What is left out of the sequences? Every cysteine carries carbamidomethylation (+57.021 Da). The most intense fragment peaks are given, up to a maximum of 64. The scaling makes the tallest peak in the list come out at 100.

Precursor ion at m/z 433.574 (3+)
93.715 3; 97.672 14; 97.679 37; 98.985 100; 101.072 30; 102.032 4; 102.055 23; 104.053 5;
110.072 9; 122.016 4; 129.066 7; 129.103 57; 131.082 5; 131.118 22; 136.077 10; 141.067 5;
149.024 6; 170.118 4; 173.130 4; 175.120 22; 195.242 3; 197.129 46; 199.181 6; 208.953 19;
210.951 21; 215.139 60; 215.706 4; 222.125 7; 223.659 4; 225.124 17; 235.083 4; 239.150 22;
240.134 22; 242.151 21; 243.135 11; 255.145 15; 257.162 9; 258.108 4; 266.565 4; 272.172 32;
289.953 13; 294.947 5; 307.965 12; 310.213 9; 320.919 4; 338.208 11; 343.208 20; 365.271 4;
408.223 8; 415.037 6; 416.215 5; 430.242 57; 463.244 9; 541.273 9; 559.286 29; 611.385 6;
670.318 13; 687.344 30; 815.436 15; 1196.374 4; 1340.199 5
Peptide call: ELLQKQESAPR
Posterior probability: 99%
Next best: none
PTMs: none | Cleavages seen: 8 of 10 | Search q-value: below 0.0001 | Source protein: Trichohyalin (LtaPh_2210000, A0A640KG94) | Protein's organism: Leishmania tarentolae | Residues the ladder does not order: E1-L2, L3-Q4
Ion assignments: 175.120 y1 | 272.172 y2 | 343.208 y3 | 430.242 y4 | 559.286 y5 | 687.344 y6 | 815.436 y7 | 408.223 y7²⁺ | 243.135 b2 | 255.145 y2-NH3 | 541.273 y5-H2O | 670.318 y6-NH3 | 463.244 y8-H2O²⁺ | 225.124 b2-H2O | 338.208 b3-H2O | 102.055 a1 | 215.139 a2 | 101.072 imm(Q)

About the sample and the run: The study covers Leishmania tarentolae and Trypanosoma cruzi cruzi. Digestion enzyme: trypsin. Setup: Q Exactive, HCD.